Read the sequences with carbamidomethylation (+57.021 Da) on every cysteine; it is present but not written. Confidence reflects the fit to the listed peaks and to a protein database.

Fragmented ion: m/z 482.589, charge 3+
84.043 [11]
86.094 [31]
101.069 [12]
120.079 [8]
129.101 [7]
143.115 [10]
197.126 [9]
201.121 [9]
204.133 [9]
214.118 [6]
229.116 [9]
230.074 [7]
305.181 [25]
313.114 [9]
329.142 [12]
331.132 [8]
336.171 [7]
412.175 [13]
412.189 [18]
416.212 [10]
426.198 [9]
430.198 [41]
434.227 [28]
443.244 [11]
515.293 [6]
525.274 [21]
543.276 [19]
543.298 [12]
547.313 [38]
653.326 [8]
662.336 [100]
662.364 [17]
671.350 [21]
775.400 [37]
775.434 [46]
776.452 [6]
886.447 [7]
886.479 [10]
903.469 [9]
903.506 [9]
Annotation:
y2 +GK 204.133
y3 +T 305.181
y4 +E 434.227
y5 +L 547.313
y6 +D 662.336
y7 +I 775.434
y8 +Q 903.469
b2 +VN 214.118
b3 +D 329.142
b4 +T 430.198
b5 +I 543.276
y1-H2O 129.101
y4-H2O 416.212
y8-NH3 886.447
y8-H2O^2+ 443.244
b4-H2O 412.189
b5-H2O 525.274
b6-H2O 653.326
int ID-CO 201.121
int ID 229.116
imm. L/I 86.094
Candidates: {"VNDTIQIDLETGK": "99%"}
Elemental formula: C61H104N16O24; Calculated monoisotopic mass: 1444.7409 Da; Intensity explained: 68%; Bonds covered: 10 of 12; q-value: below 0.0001; Organism: Homo sapiens

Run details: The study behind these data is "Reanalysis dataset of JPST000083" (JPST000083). Species of origin: Homo sapiens. Experimental condition: strain: 414C2 induced pluripotent stem cell line; material: cells. Digestion enzyme: trypsin. Instrument of acquisition: TripleTOF 5600.